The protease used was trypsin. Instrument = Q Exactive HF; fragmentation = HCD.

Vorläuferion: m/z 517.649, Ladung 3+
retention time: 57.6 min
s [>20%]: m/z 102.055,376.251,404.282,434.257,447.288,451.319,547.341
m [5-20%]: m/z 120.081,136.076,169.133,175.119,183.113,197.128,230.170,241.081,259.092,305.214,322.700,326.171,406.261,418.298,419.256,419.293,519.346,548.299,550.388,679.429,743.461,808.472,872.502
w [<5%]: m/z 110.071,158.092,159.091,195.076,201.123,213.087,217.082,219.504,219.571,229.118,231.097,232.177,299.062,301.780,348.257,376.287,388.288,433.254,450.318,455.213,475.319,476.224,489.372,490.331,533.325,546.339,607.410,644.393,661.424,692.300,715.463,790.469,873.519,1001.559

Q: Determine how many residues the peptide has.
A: The peptide is 8 residues long.

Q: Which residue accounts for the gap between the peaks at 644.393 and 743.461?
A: The interval measures 99.068 and matches valine (V), residue mass 99.068.

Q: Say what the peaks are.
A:
mz,ion
102.055,imm E
169.133,int. PV-28
197.128,int. PV
201.123,int. VE-28
229.118,int. VE
231.097,int. EE-28
241.081,int. EE-18
259.092,int. EE
305.214,cleaved tag
326.171,int. PVE
406.261,a1
434.257,b1
451.319,y1
455.213,int. PVEE
519.346,a2
547.341,b2
550.388,y2
644.393,b3
661.424,y3-18
679.429,y3
715.463,a4
743.461,b4
790.469,y4-18
808.472,y4
872.502,b5

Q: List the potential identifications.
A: [TMTpro]-EIPVEEVK[TMTpro]
Probability correct: 0.99
Alternatives: nothing close

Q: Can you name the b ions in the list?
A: b1, b2, b3, b4 and b5.

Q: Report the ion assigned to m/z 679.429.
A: It is y3 at m/z 679.429: the last 3 residues (EVK), charge 1+.

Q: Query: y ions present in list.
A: y1, y2, y3 and y4.